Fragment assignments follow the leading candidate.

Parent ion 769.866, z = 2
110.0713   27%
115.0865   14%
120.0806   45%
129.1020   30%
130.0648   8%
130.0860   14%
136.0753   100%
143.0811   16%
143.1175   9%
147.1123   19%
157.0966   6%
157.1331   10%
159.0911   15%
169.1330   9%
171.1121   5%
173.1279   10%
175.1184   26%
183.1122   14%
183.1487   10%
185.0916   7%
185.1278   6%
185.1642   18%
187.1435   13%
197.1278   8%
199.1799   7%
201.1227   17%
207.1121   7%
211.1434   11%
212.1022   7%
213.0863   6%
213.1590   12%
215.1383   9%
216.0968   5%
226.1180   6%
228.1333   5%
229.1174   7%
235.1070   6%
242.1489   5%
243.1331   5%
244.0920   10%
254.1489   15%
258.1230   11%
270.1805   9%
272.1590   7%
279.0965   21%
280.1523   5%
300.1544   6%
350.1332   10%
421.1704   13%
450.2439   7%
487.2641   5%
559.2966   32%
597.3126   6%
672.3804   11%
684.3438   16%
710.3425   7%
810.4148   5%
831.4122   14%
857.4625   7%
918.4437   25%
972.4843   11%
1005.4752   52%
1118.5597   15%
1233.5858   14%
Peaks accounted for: imm(Y) = 136.08, y8 = 1005.48, imm(F) = 120.08, y1 = 175.12, y7 = 918.44, internal YD = 279.10, internal LS = 201.12, y5 = 684.34, b2 = 143.08, y9 = 1118.56, y10 = 1233.59, a2 = 115.09, y6 = 831.41, internal LS-H2O = 183.11, b4 = 421.17, internal AYD = 350.13, internal LS-CO = 173.13, internal AY-CO = 207.11, internal DL = 229.12, y3 = 450.24, y4 = 597.31, internal AY = 235.11
Proposed peptide: AAYDLSSFSFFQR
Confidence: very strong
Elemental formula: C72H99N17O21 | Calculated mass: 1537.7201 Da | Intensity explained: 51% | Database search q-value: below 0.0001 | Protein: YKT6 v-SNARE homolog (S. cerevisiae) (YKT6, A0A671Y4I5) | Position in protein: 21-33 | Species: Sparus aurata

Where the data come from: The sample is from Sparus aurata. The proteins were cleaved with trypsin. Which instrument? Q Exactive.